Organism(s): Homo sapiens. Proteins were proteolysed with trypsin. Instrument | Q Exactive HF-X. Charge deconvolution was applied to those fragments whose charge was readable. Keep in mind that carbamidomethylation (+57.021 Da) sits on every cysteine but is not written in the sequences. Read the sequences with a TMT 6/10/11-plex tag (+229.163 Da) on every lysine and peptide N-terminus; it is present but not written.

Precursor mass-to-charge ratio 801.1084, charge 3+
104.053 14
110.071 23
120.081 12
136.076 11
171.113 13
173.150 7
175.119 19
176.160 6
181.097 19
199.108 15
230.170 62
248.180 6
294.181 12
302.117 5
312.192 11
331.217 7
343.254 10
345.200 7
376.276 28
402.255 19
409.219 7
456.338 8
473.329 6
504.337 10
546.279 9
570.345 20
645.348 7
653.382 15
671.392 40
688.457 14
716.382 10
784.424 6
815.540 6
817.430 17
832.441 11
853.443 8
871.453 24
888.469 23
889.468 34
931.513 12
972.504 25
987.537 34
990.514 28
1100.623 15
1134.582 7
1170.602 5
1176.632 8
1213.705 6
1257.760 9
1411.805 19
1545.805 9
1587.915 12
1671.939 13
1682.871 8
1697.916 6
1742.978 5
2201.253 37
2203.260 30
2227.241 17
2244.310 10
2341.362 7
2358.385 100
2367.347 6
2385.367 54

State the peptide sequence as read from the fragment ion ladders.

Since the precursor at m/z 801.1084 has charge 3+, its neutral mass is 2400.303 Da.

The y ladder begins at 19.018 (water plus a proton) and is read from the C-terminus:
y1 175.119: +156.101 = R
y3 409.219: +234.100 = a gap that fits A + Y, or F + S, or H + P (order open)
y4 546.279: +137.060 = H
y5 645.348: +99.069 = V
y6 716.382: +71.034 = A
y7 817.430: +101.048 = T
y8 888.469: +71.039 = A
y9 987.537: +99.068 = V
y10 1100.623: +113.086 = L/I
y11 1213.705: +113.082 = L/I
y13 1411.805: +198.100 = a gap that fits P + T (order open)
Difference between MH+ and the last y ion: 989.51 = a gap of unknown composition

With a proton (1.007) as the starting point, the b ladder from the N-terminus reads:
b1 331.217: +330.210 = T with the terminal +229.16
b2 402.255: +71.038 = A
b4 570.345: +168.090 = a gap that fits A + P (order open)
b5 671.392: +101.047 = T
b7 889.468: +218.076 = a gap that fits A + M(+15.99), or M + S (order open)
b8 990.514: +101.046 = T

That gives TA<gap 168.090>T<gap 218.076>T<gap 198.100>LLVATAVH<gap 234.100>R; these steps do not settle the rest. Mass does not tell L from I, so L stands for either.

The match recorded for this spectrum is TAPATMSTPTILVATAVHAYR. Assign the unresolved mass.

Gap 168.090 -> PA (168.090)
Gap 218.076 -> MS (218.073)
Gap 198.100 -> PT (198.100)
Gap 234.100 -> AY (234.100)
The whole peptide comes to 2400.304 Da, against 2400.303 measured.

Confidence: firm, 99%
Assignments:
175.119  y1
409.219  y3
546.279  y4
645.348  y5
716.382  y6
817.430  y7
888.469  y8
987.537  y9
1100.623  y10
1213.705  y11
1411.805  y13
331.217  b1
402.255  b2
570.345  b4
671.392  b5
889.468  b7
990.514  b8
653.382  b5-H2O
784.424  b6-H2O
871.453  b7-H2O
972.504  b8-H2O
1170.602  b10-H2O
171.113  VA internal
181.097  TP-H2O internal
199.108  TP internal
294.181  PTI-H2O internal
312.192  PTI internal
104.053  imm(M)
110.071  imm(H)
136.076  imm(Y)
230.170  cleaved tag